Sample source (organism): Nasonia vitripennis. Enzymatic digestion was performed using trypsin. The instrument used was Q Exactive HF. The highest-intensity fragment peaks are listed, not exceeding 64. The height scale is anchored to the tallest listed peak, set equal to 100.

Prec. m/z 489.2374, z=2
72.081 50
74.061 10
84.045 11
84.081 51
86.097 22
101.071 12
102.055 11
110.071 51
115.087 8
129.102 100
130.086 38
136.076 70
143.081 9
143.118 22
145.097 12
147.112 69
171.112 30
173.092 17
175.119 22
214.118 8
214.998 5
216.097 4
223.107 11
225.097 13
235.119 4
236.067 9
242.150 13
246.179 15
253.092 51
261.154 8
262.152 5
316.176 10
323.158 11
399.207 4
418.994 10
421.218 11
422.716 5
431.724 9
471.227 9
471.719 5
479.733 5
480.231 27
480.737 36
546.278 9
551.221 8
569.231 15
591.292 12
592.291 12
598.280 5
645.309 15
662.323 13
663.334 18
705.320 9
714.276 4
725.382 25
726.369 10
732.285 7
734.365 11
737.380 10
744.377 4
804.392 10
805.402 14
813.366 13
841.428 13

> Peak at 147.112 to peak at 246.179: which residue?
It works out to 99.067, which fits valine (V) (residue mass 99.068).

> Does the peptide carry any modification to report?
The answer is no.

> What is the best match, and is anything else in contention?
1. DHTNTYVK | 99%

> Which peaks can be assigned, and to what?
ion	m/z
imm(V)	72.08
imm(T)	74.06
imm(K-17)	84.08
imm(H)	110.07
y1-18	129.10
y1-17	130.09
imm(Y)	136.08
y1	147.11
TN internal	216.10
a2	225.10
y2	246.18
b2	253.09
y7-18^2	422.72
y7^2	431.72
precursor-18^2	480.23
b5-18	551.22
b5	569.23
b6-18	714.28
y6	725.38

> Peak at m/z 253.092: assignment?
The annotation at m/z 253.092 is b2, which stands for the first 2 residues (DH), charge 1+.